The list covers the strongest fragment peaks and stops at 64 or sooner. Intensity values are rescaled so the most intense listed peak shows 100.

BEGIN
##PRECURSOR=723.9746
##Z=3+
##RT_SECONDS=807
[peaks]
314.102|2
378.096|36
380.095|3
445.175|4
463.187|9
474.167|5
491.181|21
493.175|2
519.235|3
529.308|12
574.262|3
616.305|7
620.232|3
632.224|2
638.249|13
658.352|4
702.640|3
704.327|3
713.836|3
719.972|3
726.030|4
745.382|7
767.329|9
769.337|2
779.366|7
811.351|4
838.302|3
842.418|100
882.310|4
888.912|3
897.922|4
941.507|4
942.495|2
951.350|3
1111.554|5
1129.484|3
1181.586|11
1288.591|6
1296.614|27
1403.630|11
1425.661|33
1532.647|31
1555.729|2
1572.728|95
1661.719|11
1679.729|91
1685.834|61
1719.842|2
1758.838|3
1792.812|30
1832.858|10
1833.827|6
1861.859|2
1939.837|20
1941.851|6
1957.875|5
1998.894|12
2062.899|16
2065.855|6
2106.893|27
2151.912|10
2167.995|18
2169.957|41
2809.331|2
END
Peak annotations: y4+ at 529.308; y5+ at 658.352; y6+ at 745.382; y11+ at 1288.591; y12+ at 1403.630; y13+ at 1532.647; y14+ at 1679.729; y15+ at 1792.812; y16+ at 1939.837; b3+ at 378.096; b4+ at 491.181; b5+ at 638.249; b7+ at 882.310; y14-H2O+ at 1661.719; b5-H2O+ at 620.232; a4+ at 463.187; p-CH4SO+++ at 702.640
Matches:
* DDM(+15.99)IFEDC(+57.02)GNVP(+15.99)SEPKER	about even, 45%

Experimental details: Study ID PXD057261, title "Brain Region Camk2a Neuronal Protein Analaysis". Source species: Mus musculus. Digestion enzyme: trypsin. Spectra from timsTOF Pro.